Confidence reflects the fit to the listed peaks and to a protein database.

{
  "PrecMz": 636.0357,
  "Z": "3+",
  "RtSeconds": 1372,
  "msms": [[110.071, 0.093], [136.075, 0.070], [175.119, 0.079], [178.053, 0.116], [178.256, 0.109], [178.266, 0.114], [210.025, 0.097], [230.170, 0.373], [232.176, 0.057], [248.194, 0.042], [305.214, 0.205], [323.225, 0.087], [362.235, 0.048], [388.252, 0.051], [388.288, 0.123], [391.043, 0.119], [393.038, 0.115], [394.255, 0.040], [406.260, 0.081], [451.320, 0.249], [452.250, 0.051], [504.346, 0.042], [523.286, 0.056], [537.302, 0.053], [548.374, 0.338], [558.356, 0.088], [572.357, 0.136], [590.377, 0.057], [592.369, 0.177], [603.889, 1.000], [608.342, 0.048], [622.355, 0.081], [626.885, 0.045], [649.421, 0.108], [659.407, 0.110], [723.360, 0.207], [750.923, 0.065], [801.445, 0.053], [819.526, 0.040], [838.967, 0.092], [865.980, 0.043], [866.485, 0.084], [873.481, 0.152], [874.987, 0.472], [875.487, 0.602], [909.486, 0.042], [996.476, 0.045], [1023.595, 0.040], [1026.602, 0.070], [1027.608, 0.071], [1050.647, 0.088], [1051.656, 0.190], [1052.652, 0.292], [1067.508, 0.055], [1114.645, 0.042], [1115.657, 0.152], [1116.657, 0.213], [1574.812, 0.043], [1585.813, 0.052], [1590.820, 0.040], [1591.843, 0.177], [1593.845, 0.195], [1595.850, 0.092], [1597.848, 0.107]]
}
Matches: {"[TMTpro]-TMADGNEK[TMTpro]K[TMTpro]": "90%"}
Molecular formula: C63[13C]21H143N15[15N]6O25S
Calculated mass: 1905.0811 Da
Share of listed intensity explained: 13%
Protein match: 14-3-3 protein eta (Ywhah, P68510)
Position in protein: 70-78
Taxon: Mus musculus
Precursor neutral mass: 1905.085 Da
Order not fixed by the main ion series: G5-K8
Assigned peaks: y1 (451.32), b4 (723.36), tag ion (305.21), y5 2+ (592.37), b1 (406.26), y8 2+ (750.92), b2 (537.30), b3 (608.34)

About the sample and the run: The sample was sourced from Mus musculus. Recorded for this sample: material: heart. Proteins were proteolysed with trypsin. For these measurements the instrument was Orbitrap Fusion Lumos and fragmentation was done by HCD.